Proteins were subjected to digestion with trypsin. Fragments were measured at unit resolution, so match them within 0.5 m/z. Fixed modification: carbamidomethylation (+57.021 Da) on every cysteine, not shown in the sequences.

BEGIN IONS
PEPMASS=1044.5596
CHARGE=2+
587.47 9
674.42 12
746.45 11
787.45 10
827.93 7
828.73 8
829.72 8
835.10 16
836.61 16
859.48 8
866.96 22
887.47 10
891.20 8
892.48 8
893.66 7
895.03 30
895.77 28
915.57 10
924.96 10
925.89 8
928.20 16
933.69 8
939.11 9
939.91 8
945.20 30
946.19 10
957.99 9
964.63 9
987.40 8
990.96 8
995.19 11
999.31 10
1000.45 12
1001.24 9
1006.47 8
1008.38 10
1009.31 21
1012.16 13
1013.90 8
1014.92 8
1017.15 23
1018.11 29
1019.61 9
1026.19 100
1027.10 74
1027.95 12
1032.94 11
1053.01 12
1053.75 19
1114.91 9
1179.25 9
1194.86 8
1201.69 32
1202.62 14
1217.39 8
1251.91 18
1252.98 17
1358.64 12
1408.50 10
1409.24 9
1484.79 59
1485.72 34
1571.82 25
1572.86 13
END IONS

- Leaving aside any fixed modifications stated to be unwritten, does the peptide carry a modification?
  No modifications to list.

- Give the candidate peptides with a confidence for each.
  {"AQGFLSPSVSQAQLSGELLR": "99%"}

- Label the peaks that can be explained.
  m/z 587.47: y5
m/z 674.42: y6
m/z 787.45: y7
m/z 915.57: y8
m/z 1201.69: y11
m/z 1484.79: y14
m/z 1571.82: y15
m/z 945.20: y18^2
m/z 1009.31: y19^2
m/z 887.47: b9
m/z 859.48: a9
m/z 1202.62: y11 M+1
m/z 1485.72: y14 M+1
m/z 1572.86: y15 M+1

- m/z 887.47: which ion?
  It is b9 at m/z 887.47: the first 9 residues (AQGFLSPSV), charge 1+.

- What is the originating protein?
  Uncharacterized protein (CHLRE_10g428050v5, A0A2K3D9M9), residues 17 to 36.

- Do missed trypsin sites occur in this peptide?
  No.